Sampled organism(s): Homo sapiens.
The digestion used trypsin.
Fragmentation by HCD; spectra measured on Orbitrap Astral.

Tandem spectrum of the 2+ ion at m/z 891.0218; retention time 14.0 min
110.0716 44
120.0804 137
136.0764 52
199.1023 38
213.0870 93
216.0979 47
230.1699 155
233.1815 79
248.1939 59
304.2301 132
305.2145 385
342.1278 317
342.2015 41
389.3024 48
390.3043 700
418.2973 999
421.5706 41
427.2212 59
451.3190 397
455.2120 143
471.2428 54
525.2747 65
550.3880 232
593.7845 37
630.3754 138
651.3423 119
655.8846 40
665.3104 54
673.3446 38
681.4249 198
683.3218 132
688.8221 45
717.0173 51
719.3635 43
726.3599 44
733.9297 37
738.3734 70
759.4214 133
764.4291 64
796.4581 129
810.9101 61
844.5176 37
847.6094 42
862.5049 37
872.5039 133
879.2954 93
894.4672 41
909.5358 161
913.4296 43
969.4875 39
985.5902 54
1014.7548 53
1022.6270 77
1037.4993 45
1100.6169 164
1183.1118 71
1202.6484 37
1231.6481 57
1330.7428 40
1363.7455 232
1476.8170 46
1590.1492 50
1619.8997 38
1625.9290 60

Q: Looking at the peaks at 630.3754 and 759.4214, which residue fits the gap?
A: The match is glutamate (E): gap 129.0460, residue mass 129.0426.

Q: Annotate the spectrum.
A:
ion	m/z
b1	418.2973
a1	390.3043
y1	451.3190
whole tag	305.2145
PDE internal	342.1278
y9	1363.7455
y2	550.3880
y3	681.4249
b7	1100.6169
y5	909.5358
PDEI internal	455.2120
b3	630.3754
b4	759.4214
b5	872.5039
PDEIID internal	683.3218
y4	796.4581
PD internal	213.0870
y6	1022.6270
b8	1231.6481
DEII internal	471.2428
b6	985.5902
IID internal	342.2015
b9	1330.7428

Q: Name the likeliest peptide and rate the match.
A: [+304.2071]-IPDEIIDMVK[+304.2071]
Confidence: 99%

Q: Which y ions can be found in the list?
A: y1, y2, y3, y4, y5, y6 and y9.

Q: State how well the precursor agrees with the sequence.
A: Theoretical m/z 891.0224; mass error -0.6 ppm.

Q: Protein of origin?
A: U6 snRNA-associated Sm-like protein LSm4 (LSM4, Q9Y4Z0), residues 71 to 80.